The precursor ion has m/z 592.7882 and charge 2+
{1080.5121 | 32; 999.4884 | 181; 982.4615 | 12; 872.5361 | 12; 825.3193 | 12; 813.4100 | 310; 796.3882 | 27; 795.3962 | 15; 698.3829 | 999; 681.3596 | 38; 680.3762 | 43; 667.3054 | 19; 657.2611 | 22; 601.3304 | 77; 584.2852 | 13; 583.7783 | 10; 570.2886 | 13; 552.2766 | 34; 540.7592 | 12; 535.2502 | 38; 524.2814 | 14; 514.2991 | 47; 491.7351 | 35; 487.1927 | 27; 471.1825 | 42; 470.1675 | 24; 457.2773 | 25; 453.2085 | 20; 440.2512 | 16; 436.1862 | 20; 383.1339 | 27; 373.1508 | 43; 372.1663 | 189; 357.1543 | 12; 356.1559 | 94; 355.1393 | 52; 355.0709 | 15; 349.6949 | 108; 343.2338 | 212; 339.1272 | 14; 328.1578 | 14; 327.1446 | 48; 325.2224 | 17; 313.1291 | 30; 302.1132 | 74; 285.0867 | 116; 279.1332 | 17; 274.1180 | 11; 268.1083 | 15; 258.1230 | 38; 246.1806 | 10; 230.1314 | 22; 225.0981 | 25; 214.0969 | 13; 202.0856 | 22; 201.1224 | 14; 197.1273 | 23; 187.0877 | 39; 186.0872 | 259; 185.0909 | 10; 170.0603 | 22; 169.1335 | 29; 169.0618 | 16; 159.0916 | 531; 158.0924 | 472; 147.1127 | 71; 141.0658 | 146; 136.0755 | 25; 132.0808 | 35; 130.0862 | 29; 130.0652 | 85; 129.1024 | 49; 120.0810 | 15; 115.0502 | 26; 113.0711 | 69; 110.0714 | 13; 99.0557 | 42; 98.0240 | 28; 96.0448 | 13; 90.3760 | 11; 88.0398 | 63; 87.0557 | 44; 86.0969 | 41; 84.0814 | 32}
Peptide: NAWDPSGNPVK (confident)
PTMs: none
Theoretical neutral mass: 1183.5622 Da
Bond coverage: 9 of 10
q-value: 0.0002
Protein: Mannan endo-1,4-beta-mannosidase (PBR_0356, D8DY07)
Precursor neutral mass: 1183.562 Da
Order not fixed by the main ion series: N1-A2
Explained peaks: K-17 immonium = 84.0814; a(1) = 87.0557; D immonium = 88.0398; y(1)-18 = 129.1024; y(1)-17 = 130.0862; y(1) = 147.1127; a(2) = 158.0924; W immonium = 159.0916; b(2)-17 = 169.0618; int. PV-28 = 169.1335; int. PS = 185.0909; b(2) = 186.0872; int. PV = 197.1273; y(2) = 246.1806; int. AW = 258.1230; int. WD-28 = 274.1180; int. WD = 302.1132; y(3)-18 = 325.2224; y(3) = 343.2338; y(7)^2+ = 349.6949; b(3)-17 = 355.1393; int. PSGN = 356.1559; b(3) = 372.1663; int. AWD = 373.1508; y(4)-17 = 440.2512; int. PSGNP = 453.2085; y(4) = 457.2773; b(4)-17 = 470.1675; b(4) = 487.1927; y(9)-17^2+ = 491.7351; y(5) = 514.2991; int. PSGNPV = 552.2766; precursor-18^2+ = 583.7783; precursor-18^2+ isotope = 584.2852; y(6) = 601.3304; y(7)-18 = 680.3762; y(7)-17 = 681.3596; y(7) = 698.3829; y(8)-18 = 795.3962; y(8)-17 = 796.3882; y(8) = 813.4100; b(8)-17 = 825.3193; y(9)-17 = 982.4615; y(9) = 999.4884

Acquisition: The sample was obtained from Segatella baroniae B14. Sample conditions: strain: B14; material: cells; medium: M2-B. The protease here was trypsin. Fragmentation was carried out by HCD, with Q Exactive HF as the instrument.